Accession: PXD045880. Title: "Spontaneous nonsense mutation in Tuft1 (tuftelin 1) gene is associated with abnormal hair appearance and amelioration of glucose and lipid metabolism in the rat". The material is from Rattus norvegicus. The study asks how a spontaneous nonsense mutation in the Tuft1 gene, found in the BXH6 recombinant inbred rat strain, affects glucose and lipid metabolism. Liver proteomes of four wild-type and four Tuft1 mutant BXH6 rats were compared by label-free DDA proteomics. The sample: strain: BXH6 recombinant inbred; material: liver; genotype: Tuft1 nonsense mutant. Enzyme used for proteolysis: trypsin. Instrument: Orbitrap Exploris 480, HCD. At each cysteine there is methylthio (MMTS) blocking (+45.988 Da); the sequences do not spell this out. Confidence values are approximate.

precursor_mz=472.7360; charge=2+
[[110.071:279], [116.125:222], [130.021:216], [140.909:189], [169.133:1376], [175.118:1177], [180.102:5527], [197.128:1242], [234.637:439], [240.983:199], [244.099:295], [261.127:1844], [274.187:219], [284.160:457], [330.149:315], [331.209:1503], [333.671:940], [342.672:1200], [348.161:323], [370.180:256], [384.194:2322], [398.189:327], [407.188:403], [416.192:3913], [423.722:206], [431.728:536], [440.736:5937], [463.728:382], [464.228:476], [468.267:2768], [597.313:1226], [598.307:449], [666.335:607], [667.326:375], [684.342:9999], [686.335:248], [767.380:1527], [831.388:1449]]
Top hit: LM[+15.9949]SEHGVR, probability 0.99
Modifications: oxidation on M2
Monoisotopic mass: 943.4546 Da
Error: +3.1 ppm
Cleavages seen: 7 of 7
Source protein: Succinate--CoA ligase [GDP-forming] subunit beta, mitochondrial (Suclg2, A0A8I6AHY6)
Organism: Rattus norvegicus
Precursor neutral mass: 943.457 Da
Order not fixed by the main ion series: none
Identified fragments:
imm H	110.071
y1	175.118
b2-CH4SO	197.128
y4++	234.637
b2	261.127
y2	274.187
b3-CH4SO	284.160
b3-H2O	330.149
y3	331.209
y6-H2O++	333.671
y6++	342.672
b3	348.161
y7-CH4SO++	384.194
y7-H2O++	407.188
y7++	416.192
p-CH4SO++	440.736
p-H2O++	463.728
y4	468.267
y5	597.313
y6-H2O	666.335
y6	684.342
y7-CH4SO	767.380